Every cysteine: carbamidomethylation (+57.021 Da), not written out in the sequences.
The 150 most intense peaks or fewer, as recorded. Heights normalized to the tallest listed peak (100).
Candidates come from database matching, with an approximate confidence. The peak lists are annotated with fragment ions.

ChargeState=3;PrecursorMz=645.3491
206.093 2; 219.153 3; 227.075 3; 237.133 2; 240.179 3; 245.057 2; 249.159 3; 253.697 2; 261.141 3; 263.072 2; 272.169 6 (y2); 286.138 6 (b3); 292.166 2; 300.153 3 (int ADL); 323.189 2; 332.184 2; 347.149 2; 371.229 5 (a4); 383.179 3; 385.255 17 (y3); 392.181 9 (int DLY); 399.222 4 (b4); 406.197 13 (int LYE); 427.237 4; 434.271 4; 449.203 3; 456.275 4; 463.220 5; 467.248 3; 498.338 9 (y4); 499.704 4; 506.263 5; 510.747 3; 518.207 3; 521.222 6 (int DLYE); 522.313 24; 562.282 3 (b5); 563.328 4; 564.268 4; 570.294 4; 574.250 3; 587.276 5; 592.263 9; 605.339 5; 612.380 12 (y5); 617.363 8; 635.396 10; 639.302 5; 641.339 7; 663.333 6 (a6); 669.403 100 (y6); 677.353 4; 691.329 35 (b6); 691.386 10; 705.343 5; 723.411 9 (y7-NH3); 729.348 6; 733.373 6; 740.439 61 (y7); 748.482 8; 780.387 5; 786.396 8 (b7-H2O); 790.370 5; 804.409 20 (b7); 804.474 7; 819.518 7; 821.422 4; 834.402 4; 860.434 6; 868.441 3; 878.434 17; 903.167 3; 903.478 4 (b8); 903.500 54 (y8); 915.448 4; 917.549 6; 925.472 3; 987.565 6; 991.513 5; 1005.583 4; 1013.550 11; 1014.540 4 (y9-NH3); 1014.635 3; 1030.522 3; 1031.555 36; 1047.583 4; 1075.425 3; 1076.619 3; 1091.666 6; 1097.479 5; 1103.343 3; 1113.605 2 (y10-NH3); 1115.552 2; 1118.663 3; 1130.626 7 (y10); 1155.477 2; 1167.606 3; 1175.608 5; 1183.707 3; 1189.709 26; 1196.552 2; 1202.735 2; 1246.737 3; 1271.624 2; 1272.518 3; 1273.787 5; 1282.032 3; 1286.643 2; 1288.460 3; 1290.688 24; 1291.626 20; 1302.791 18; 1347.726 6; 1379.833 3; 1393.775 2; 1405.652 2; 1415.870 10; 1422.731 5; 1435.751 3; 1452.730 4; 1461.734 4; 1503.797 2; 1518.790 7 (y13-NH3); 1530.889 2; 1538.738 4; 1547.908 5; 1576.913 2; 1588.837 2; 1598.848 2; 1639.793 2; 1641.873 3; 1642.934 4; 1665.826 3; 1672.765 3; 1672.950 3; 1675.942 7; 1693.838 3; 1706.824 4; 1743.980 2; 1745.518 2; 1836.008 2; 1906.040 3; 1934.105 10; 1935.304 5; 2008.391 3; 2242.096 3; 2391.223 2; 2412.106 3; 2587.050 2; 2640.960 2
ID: VADLYELVQYAGNIIPR (prob. 0.99)
Matched intensity: 39%
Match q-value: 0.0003
From protein: Vacuolar protein sorting-associated protein 35 (Vps35, Q9EQH3)
Position in protein: 91-107
Protein's organism: Mus musculus
Precursor neutral mass: 1933.025 Da

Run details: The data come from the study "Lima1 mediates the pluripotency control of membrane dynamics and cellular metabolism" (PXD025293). Source organism: Mus musculus. Recorded for this sample: treatment: proximity-dependent biotinylation of Lima1 interactors; extract: anti-biotin antibody enrichment of biotinylated peptides. Proteolytic enzyme: trypsin. Instrument for these spectra: timsTOF Pro. Note that fragments of known charge are reported as if singly charged.